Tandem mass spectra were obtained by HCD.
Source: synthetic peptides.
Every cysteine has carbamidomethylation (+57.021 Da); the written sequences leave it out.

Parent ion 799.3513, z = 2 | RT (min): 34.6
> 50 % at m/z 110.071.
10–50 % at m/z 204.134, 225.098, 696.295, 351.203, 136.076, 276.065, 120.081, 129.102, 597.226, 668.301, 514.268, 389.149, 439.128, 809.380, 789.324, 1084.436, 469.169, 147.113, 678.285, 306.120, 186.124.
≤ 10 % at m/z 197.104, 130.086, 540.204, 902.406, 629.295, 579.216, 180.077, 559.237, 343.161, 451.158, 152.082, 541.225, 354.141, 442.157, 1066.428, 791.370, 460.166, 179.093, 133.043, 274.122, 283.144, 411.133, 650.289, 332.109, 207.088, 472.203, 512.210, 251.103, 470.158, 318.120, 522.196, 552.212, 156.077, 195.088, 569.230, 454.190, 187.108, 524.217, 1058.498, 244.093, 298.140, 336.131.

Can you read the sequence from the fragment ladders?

A neutral mass of 1596.688 Da follows from the precursor at m/z 799.3513 with charge 2+.

Starting from water plus a proton (19.018), the y series reads from the C-terminus:
y1 147.113: +128.095 = K
y2 204.134: +57.021 = G
y3 351.203: +147.069 = F
y4 514.268: +163.065 = Y
y5 629.295: +115.027 = D
y6 789.324: +160.029 = C(+57.02)
y7 902.406: +113.082 = L/I
y(n) 1058.498: +156.092 = possibly R, or G + V (order not shown)
MH+ - last y ion: 539.20 = a gap, not read here

b fragments, read from the N-terminus, starting with one proton (1.007):
b2 225.098: +224.091 = possibly H + S (order not shown)
b3 354.141: +129.043 = E
b4 469.169: +115.028 = D
b5 540.204: +71.035 = A
b6 597.226: +57.022 = G
b7 696.295: +99.069 = V
b8 809.380: +113.085 = L/I
b10 1084.436: +275.056 = possibly C(+57.02) + D (order not shown)

Result: [224.091 Da]EDAGVLCDYFGK, incomplete where a mass is shown. Mass does not tell L from I, so L stands for either.

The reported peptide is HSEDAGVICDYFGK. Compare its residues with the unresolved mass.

HS weighs 224.091, for the gap of 224.091.
Calculated mass 1596.688 Da; observed 1596.688 Da.

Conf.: firm
Fragment ions: 110.07 immonium H, 204.13 y2, 225.10 b2, 696.30 b7, 351.20 y3, 136.08 immonium Y, 276.07 int(CD), 120.08 immonium F, 129.10 y1-H2O, 597.23 b6, 668.30 a7, 514.27 y4, 389.15 int(ICD), 439.13 int(CDY), 809.38 b8, 789.32 y6, 1084.44 b10, 469.17 b4, 147.11 y1, 678.29 b7-H2O, 186.12 y2-H2O, 197.10 a2, 130.09 y1-NH3, 540.20 b5, 902.41 y7, 629.30 y5, 579.22 b6-H2O, 343.16 int(DAGV), 451.16 b4-H2O, 354.14 b3, 1066.43 b10-H2O, 791.37 b8-H2O, 133.04 immonium C(cam), 274.12 int(IC), 332.11 int(SED), 207.09 b2-H2O, 512.21 a5, 522.20 b5-H2O, 552.21 int(ICDY), 569.23 a6, 187.11 y2-NH3, 1058.50 y9, 244.09 int(DAG), 336.13 b3-H2O